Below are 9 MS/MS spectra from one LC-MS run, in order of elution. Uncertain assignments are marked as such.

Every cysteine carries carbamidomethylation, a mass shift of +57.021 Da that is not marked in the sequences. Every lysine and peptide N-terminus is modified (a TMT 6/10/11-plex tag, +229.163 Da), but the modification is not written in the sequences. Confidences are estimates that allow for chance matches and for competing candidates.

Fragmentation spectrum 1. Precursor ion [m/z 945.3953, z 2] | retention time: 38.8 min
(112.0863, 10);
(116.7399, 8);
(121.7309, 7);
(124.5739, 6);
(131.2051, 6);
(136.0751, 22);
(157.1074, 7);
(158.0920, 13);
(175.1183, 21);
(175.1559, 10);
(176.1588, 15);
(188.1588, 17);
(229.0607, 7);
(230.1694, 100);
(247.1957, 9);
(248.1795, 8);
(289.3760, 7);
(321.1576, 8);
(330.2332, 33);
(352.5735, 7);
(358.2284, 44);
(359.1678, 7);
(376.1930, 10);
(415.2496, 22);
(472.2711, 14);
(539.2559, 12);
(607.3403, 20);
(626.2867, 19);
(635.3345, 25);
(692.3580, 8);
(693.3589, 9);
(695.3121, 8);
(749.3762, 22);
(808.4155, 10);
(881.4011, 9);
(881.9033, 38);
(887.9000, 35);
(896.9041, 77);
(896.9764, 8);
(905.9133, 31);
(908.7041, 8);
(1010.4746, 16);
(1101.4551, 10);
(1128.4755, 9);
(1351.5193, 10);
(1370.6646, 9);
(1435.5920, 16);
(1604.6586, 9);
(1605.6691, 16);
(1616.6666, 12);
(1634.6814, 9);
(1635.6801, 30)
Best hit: QGGYGGSSSSS[+79.9663]SYGSGR
Match probability: 85%
Alternatives: QGGYGGSSSS[+79.9663]SSYGSGR (prob. 5%)
Error: -1.6 ppm | Precursor neutral mass: 1888.776 Da
Fragment matches for the leading candidate: {"y1": 175.1183, "y4": 376.1930, "y5": 539.2559, "y6": 626.2867, "b1": 358.2284, "b2": 415.2496, "b3": 472.2711, "b4": 635.3345, "b5": 692.3580, "b6": 749.3762, "b9": 1010.4746, "y1-H2O": 157.1074, "y1-NH3": 158.0920, "y4-NH3": 359.1678, "y7-H3PO4": 695.3121, "a1": 330.2332, "a4": 607.3403, "imm. R-NH3": 112.0863, "imm. Y": 136.0751, "cleaved tag": 230.1694}

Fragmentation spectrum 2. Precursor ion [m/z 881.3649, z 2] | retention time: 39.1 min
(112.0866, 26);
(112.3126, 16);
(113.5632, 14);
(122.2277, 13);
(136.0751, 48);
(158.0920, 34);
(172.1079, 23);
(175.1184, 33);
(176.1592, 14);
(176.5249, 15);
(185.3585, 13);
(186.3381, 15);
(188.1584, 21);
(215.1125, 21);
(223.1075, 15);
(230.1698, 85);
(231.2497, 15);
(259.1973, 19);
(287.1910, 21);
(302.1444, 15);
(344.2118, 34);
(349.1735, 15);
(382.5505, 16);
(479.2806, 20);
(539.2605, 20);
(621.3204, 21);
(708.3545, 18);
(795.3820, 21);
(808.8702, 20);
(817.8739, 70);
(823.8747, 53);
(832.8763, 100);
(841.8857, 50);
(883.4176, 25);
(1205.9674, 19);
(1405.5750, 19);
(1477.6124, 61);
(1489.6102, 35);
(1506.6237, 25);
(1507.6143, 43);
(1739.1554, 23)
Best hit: GGYGGSSSSSS[+79.9663]YGSGR
Match probability: 30%
Alternatives: GGYGGSSSS[+79.9663]SSYGSGR (prob. 25%); GGYGGSSSSS[+79.9663]SYGSGR (prob. 15%); GGYGGSSS[+79.9663]SSSYGSGR (prob. 15%)
Precursor neutral mass: 1760.715 Da
Fragment matches for the leading candidate: {"y1": 175.1184, "y5": 539.2605, "b1": 287.1910, "b2": 344.2118, "b5": 621.3204, "b6": 708.3545, "b7": 795.3820, "y1-NH3": 158.0920, "y2-NH3": 215.1125, "y3-NH3": 302.1444, "a1": 259.1973, "a3": 479.2806, "imm. R-NH3": 112.0866, "imm. Y": 136.0751, "cleaved tag": 230.1698}

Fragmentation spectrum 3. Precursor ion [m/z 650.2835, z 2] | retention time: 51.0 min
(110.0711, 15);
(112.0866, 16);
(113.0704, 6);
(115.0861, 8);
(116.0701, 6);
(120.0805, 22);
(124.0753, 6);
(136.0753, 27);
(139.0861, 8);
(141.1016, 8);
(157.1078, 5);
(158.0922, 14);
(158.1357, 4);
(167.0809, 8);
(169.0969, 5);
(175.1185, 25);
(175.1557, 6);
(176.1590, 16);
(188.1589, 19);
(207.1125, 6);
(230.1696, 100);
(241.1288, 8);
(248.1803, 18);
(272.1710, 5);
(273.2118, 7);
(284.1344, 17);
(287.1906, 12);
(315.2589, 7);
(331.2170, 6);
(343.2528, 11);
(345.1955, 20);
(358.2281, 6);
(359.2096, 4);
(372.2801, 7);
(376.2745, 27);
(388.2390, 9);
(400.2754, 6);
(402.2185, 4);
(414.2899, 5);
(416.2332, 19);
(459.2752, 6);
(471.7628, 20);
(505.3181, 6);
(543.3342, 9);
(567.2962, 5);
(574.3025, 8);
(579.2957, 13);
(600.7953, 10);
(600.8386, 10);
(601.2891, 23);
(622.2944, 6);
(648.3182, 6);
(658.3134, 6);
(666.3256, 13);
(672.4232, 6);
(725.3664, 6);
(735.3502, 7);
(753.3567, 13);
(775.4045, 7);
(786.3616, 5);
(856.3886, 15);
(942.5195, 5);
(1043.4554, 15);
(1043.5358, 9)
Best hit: DAYSSFGS[+79.9663]R via the M+1 peak
Match probability: 70%
Alternatives: DAYSS[+79.9663]FGSR via the M+1 peak (prob. 10%)
Precursor neutral mass: 1298.552 Da (M+1 peak)
Fragment matches for the leading candidate: {"y1": 175.1185, "b1": 345.1955, "b2": 416.2332, "b3": 579.2957, "b4": 666.3256, "b5": 753.3567, "y1-H2O": 157.1078, "y1-NH3": 158.0922, "y6-H3PO4": 622.2944, "y8-H3PO4": 856.3886, "b4-H2O": 648.3182, "b5-H2O": 735.3502, "a2": 388.2390, "a5": 725.3664, "parent-H3PO4++": 600.7953, "imm. R-NH3": 112.0866, "imm. F": 120.0805, "imm. Y": 136.0753, "cleaved tag": 230.1696}

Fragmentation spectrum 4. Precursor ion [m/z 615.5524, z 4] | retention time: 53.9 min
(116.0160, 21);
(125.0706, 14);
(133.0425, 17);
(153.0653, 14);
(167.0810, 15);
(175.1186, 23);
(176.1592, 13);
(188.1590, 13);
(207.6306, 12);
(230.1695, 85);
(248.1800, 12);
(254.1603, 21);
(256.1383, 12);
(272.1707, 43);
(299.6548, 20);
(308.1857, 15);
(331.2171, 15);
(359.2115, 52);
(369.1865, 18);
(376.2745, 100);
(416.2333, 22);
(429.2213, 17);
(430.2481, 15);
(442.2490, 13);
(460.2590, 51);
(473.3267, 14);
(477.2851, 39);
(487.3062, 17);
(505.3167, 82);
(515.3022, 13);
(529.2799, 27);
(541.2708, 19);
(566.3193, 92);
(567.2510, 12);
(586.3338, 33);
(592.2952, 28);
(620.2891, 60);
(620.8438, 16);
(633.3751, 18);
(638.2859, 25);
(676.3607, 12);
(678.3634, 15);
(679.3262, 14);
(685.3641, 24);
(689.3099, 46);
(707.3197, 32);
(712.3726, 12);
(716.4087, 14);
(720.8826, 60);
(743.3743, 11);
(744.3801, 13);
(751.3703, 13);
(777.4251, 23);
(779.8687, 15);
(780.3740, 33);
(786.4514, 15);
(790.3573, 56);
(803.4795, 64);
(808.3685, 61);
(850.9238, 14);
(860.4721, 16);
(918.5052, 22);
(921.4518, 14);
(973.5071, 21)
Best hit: ETCSTLAES[+79.9663]PRN[+0.9840]GLQEK
Match probability: 90%
Error: -0.5 ppm | Protein: Enhancer of mRNA-decapping protein 4 (EDC4, Q6P2E9) | Precursor neutral mass: 2458.180 Da
Fragment matches: {"y1": 376.2745, "y2": 505.3167, "y3": 633.3751, "y5": 803.4795, "y6": 918.5052, "y8++": 586.3338, "b1": 359.2115, "b2": 460.2590, "b3": 620.2891, "b4": 707.3197, "b5": 808.3685, "b6": 921.4518, "y2-H2O": 487.3062, "y3-H2O++": 308.1857, "y5-NH3": 786.4514, "y9-H3PO4++": 620.8438, "y10-H3PO4++": 685.3641, "y11-H3PO4++": 720.8826, "y12-H3PO4++": 777.4251, "b2-H2O": 442.2490, "b4-H2O": 689.3099, "b5-H2O": 790.3573, "b12-H3PO4++": 779.8687, "a1": 331.2171, "a3": 592.2952, "a4": 679.3262, "a5": 780.3740, "internal PR": 254.1603, "internal PRN[+0.9840]": 369.1865, "imm. C(cam)": 133.0425, "cleaved tag": 230.1695}

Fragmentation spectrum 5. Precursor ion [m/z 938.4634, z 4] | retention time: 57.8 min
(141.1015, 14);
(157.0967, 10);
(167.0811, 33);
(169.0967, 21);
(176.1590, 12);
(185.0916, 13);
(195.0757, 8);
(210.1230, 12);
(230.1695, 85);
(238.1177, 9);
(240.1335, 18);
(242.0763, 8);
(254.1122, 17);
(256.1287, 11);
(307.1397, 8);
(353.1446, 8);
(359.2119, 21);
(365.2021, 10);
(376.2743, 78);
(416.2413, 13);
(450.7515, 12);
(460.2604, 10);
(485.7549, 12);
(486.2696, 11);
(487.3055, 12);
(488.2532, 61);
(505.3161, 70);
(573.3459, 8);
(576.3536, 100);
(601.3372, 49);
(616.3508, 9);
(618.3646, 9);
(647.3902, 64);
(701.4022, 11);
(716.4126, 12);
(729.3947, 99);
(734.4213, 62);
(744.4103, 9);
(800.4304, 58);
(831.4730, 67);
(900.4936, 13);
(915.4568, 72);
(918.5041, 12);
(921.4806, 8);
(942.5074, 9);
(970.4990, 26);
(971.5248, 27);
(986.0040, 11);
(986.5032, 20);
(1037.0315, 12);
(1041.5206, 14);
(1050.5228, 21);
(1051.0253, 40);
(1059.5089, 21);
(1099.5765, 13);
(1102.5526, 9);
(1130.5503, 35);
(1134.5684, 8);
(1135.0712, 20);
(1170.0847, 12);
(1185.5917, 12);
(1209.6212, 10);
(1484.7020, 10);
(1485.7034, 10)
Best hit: EELQAN[+0.9840]GS[+79.9663]APAADKEEPAAAGSGAASPSAAEK
Match probability: 85%
Error: +0.1 ppm | Protein: Myristoylated alanine-rich C-kinase substrate (MARCKS, P29966) | Precursor neutral mass: 3749.824 Da
Fragment matches: {"y1": 376.2743, "y2": 505.3161, "y3": 576.3536, "y4": 647.3902, "y5": 734.4213, "y6": 831.4730, "y6++": 416.2413, "y7": 918.5041, "b1": 359.2119, "b2": 488.2532, "b3": 601.3372, "b4": 729.3947, "b5": 800.4304, "b6": 915.4568, "y2-H2O": 487.3055, "y5-H2O": 716.4126, "y7-H2O": 900.4936, "y7-H2O++": 450.7515, "y8-H2O": 971.5248, "y8-H2O++": 486.2696, "a2": 460.2604, "a3": 573.3459, "a4": 701.4022, "internal AP-CO": 141.1015, "internal SP-CO": 157.0967, "internal SP-H2O": 167.0811, "internal AP": 169.0967, "internal SP": 185.0916, "internal ASP-H2O": 238.1177, "internal APA": 240.1335, "internal ASP": 256.1287, "internal KEE": 616.3508, "cleaved tag": 230.1695}

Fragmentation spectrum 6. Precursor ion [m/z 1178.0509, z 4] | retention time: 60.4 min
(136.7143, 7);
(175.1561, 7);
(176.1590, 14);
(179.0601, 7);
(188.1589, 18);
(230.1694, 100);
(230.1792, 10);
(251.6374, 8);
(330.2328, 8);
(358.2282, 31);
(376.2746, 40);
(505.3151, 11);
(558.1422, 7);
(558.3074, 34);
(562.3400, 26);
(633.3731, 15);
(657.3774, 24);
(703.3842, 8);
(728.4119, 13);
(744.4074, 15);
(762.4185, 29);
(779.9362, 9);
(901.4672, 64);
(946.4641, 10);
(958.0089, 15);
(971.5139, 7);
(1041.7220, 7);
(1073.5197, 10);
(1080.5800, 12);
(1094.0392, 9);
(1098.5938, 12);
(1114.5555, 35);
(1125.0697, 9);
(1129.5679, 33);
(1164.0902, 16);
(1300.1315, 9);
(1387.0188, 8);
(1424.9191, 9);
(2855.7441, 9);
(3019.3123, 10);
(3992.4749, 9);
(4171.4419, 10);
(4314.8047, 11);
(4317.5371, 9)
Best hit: QAEVANQETKEDLPAENGETKTEES[+79.9663]PAS[+79.9663]DEAGEK via the M+1 peak
Match probability: 65%
Alternatives: QAEVANQETKEDLPAENGETKT[+79.9663]EESPAS[+79.9663]DEAGEK via the M+1 peak (prob. 10%); QAEVANQETKEDLPAENGET[+79.9663]KTEESPAS[+79.9663]DEAGEK via the M+1 peak (prob. 10%)
Protein: Non-histone chromosomal protein HMG-14 (HMGN1, P05114) | Precursor neutral mass: 4708.174 Da (M+1 peak)
Fragment matches for the leading candidate: {"y1": 376.2746, "y2": 505.3151, "y3": 562.3400, "y4": 633.3731, "y5": 762.4185, "b1": 358.2282, "b3": 558.3074, "b4": 657.3774, "b5": 728.4119, "b12++": 901.4672, "b13++": 958.0089, "y5-H2O": 744.4074, "y7-H3PO4": 946.4641, "y9-H3PO4": 1114.5555, "a1": 330.2328, "internal TKED": 703.3842, "cleaved tag": 230.1694}

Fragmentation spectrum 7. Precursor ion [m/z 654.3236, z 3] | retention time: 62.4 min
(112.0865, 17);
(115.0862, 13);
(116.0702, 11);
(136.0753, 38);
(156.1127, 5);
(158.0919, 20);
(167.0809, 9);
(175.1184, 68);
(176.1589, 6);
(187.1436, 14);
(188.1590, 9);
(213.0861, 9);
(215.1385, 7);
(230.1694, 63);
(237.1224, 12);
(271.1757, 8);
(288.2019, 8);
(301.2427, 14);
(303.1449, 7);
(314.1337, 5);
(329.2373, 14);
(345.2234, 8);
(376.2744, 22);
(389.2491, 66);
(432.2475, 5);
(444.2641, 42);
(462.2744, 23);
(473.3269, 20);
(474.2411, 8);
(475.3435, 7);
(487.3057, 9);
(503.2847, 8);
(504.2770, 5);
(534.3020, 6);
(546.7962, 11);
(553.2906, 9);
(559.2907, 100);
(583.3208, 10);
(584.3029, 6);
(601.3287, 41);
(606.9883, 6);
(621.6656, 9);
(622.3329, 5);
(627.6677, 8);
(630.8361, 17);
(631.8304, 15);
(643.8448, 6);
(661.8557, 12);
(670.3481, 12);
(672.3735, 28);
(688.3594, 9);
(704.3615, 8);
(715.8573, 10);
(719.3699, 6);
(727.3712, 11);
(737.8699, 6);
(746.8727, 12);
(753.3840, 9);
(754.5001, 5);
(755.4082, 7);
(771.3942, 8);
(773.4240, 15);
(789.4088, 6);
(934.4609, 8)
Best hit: VDN[+0.9840]LT[+79.9663]YRTSPDTLR
Match probability: 90%
Error: -0.8 ppm | Protein: Serine/arginine-rich splicing factor 2 (SRSF2, Q01130) | Precursor neutral mass: 1959.949 Da
Fragment matches: {"y1": 175.1184, "y2": 288.2019, "y3": 389.2491, "y4": 504.2770, "y5": 601.3287, "y6": 688.3594, "y7": 789.4088, "b1": 329.2373, "b2": 444.2641, "b3": 559.2907, "b4": 672.3735, "y1-NH3": 158.0919, "y2-NH3": 271.1757, "y5-H2O": 583.3208, "y5-NH3": 584.3029, "y6-H2O": 670.3481, "y7-H2O": 771.3942, "b5-H3PO4": 755.4082, "b9-H3PO4++": 631.8304, "b11-H3PO4++": 737.8699, "a1": 301.2427, "parent-H3PO4+++": 621.6656, "internal TL-CO": 187.1436, "internal PD": 213.0861, "internal TL": 215.1385, "internal PDT": 314.1337, "imm. R-NH3": 112.0865, "imm. Y": 136.0753, "cleaved tag": 230.1694}

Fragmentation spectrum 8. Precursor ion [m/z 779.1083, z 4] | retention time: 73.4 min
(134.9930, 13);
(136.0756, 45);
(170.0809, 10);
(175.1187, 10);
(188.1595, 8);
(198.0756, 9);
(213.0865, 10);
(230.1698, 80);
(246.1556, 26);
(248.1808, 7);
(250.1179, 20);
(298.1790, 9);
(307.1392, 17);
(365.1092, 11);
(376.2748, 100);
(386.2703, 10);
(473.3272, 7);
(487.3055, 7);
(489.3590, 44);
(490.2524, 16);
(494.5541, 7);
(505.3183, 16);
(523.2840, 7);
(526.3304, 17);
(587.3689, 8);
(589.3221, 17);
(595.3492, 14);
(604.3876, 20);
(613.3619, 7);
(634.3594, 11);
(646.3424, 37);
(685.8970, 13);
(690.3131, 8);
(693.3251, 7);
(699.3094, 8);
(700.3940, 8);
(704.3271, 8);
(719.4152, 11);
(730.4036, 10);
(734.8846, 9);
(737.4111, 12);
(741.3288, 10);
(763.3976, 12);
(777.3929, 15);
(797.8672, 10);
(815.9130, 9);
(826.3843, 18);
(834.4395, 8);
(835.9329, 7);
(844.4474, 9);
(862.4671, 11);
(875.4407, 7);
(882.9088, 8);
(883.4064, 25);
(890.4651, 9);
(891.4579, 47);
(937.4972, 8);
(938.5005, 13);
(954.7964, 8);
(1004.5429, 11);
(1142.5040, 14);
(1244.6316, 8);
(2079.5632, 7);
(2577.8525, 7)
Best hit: RGT[+79.9663]S[+79.9663]PRPPEGGLGYS[+79.9663]QLGDDDLK
Match probability: 50%
Alternatives: RGT[+79.9663]S[+79.9663]PRPPEGGLGY[+79.9663]SQLGDDDLK (prob. 35%)
Precursor neutral mass: 3112.404 Da
Fragment matches for the leading candidate: {"y1": 376.2748, "y2": 489.3590, "y3": 604.3876, "y4": 719.4152, "y5": 834.4395, "y6": 891.4579, "y7": 1004.5429, "b1": 386.2703, "b11++": 741.3288, "b11+++": 494.5541, "b12++": 797.8672, "b13++": 826.3843, "b3-H3PO4": 526.3304, "b4-H3PO4": 693.3251, "b13-H3PO4++": 777.3929, "imm. Y": 136.0756, "cleaved tag": 230.1698}

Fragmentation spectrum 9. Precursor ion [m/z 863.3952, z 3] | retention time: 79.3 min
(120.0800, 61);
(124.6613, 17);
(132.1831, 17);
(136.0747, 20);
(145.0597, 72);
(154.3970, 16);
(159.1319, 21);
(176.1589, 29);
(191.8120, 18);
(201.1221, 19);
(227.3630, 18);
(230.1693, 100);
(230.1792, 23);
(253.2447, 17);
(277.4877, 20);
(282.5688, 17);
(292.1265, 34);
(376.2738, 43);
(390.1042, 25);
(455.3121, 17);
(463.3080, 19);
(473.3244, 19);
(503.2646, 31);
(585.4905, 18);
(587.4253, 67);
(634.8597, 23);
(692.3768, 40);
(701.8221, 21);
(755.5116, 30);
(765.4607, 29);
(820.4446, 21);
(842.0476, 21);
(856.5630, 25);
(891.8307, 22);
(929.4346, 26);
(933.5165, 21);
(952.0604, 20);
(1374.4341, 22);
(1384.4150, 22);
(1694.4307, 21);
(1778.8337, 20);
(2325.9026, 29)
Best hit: KPATPAEDDEDDDIDLFGS[+79.9663]
Match probability: 90%
Error: +0.7 ppm | Protein: Elongation factor 1-delta (EEF1D, P29692) | Precursor neutral mass: 2587.164 Da
Fragment matches: {"y3": 390.1042, "b1": 587.4253, "b3": 755.5116, "b4": 856.5630, "b8++": 634.8597, "b9++": 692.3768, "b13++": 929.4346, "y2-H3PO4": 145.0597, "y3-H3PO4": 292.1265, "imm. F": 120.0800, "cleaved tag": 230.1693}

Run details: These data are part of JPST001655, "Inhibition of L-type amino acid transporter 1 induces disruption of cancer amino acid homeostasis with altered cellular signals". The biological material was derived from Homo sapiens. Phosphoproteomics of three human biliary tract cancer cell lines treated briefly with the LAT1 inhibitor JPH203 versus untreated controls. Cells were treated for 15 or 30 minutes to find immediate phosphorylation signaling changes. Experimental condition: material: biliary tract cancer cells; strain: KKU-055; time: 30 min; extract: Fe(III)-IMAC phosphopeptide enrichment. Digestion protease: trypsin. The peptides were measured on Q Exactive.